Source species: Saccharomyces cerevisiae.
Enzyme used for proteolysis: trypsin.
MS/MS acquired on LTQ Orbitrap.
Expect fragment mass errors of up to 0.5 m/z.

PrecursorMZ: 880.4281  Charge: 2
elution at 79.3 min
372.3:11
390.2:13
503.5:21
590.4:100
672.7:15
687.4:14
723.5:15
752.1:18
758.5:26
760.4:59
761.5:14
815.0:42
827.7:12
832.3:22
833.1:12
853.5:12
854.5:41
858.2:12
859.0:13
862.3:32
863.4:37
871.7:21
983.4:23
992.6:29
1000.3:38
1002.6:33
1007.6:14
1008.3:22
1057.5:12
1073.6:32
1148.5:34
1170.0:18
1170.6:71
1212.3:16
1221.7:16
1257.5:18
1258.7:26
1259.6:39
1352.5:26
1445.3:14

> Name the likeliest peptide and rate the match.
NEQEWAIEGISIENK (99%)

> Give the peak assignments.
y3: 390.2
y4: 503.5
y5: 590.4
y7: 760.4
y9: 1002.6
y10: 1073.6
y11: 1259.6
b3: 372.3
b5: 687.4
b6: 758.5
b8: 1000.3
b9: 1057.5
b10: 1170.6
b11: 1257.5
b7-H2O: 853.5
b7-NH3: 854.5
b8-NH3: 983.4
p-H2O++: 871.7
y7 M+1: 761.5

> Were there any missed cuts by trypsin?
No.

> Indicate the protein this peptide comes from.
Probable alpha-1,6-mannosyltransferase MNN10 (MNN10, P50108), residues 139 to 153.